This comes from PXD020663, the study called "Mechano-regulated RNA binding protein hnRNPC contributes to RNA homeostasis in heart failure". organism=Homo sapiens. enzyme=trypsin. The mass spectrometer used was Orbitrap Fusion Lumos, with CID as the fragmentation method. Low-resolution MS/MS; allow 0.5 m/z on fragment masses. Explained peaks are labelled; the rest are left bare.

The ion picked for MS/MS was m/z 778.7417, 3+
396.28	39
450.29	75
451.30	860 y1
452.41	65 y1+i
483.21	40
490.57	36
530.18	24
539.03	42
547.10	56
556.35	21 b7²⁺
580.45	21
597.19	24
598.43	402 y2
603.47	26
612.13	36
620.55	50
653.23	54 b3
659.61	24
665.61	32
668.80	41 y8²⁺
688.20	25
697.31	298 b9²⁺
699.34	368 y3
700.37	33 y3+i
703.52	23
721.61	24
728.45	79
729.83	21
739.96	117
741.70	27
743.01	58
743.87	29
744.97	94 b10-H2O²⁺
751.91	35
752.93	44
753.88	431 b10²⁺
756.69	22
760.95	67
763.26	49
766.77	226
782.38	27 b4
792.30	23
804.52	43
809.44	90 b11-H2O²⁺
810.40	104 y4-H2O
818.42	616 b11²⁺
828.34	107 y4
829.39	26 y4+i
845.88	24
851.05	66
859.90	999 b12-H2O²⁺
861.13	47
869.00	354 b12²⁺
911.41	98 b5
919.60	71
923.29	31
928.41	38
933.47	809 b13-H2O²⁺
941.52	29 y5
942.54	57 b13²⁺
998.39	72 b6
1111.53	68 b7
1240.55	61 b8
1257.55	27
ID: (tmtpro)-NAYEESLEH(ox)LETFK(tmtpro) [probable]
Chemical formula: C92[13C]14H162N20[15N]4O34; Calculated monoisotopic mass: 2333.2036 Da; Bonds covered: 11 of 13